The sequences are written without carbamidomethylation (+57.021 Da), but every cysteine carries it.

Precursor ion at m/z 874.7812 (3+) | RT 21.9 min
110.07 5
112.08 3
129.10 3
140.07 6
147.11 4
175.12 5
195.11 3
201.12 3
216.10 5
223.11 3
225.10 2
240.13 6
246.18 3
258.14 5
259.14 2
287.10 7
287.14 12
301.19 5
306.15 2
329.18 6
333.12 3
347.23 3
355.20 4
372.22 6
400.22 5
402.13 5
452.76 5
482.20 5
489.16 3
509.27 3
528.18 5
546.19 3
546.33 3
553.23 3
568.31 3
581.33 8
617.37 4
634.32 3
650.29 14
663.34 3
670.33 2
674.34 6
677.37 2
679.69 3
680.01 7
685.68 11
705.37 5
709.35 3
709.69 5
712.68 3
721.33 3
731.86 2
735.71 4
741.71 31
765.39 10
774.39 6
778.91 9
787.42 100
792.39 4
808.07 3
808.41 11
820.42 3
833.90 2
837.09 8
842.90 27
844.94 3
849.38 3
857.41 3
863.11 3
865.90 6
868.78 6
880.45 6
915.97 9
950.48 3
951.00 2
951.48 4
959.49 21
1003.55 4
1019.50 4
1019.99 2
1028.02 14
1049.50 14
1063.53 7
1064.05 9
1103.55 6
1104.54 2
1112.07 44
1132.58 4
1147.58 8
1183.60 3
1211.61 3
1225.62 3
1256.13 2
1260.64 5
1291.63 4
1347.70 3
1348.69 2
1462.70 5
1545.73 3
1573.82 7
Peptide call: LSGAAPAHSAADPWEKEHHRLSVR
Probability: 99%
Could also be: none found
Chemical formula: C114H176N38O34 | Precursor error: +0.2 ppm | Matched intensity: 55% | Cleavages seen: 15 of 23 | Order taken from the database: P13-E15, K16-E17, H18-V23
Peak identities: 175.12 y1 +R | 452.76 y7^2 | 581.33 y9^2 +KE | 1573.82 y12 +PWE | 787.42 y12^2 | 844.94 y13^2 +D | 880.45 y14^2 +A | 915.97 y15^2 +A | 959.49 y16^2 +S | 1028.02 y17^2 +H | 1063.53 y18^2 +A | 1112.07 y19^2 +P | 1147.58 y20^2 +A | 1211.61 y22^2 +GA | 808.07 y22^3 | 837.09 y23^3 +S | 201.12 b2 +LS | 258.14 b3 +G | 329.18 b4 +A | 400.22 b5 +A | 568.31 b7 +PA | 705.37 b8 +H | 792.39 b9 +S | 1049.50 b12 +AAD | 778.91 y12-NH3^2 | 950.48 y16-H2O^2 | 1019.50 y17-NH3^2 | 1103.55 y19-NH3^2 | 240.13 b3-H2O | 774.39 b9-H2O | 301.19 a4 | 372.22 a5 | 677.37 a8 | 868.78 precursor-H2O^3 | 216.10 internal-SGA | 225.10 internal-HS | 287.14 internal-SGAA | 306.15 internal-PAH | 110.07 imm. H

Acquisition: Sample conditions: run type: standard. Fragmentation by HCD. These are synthetic peptides, not a digest.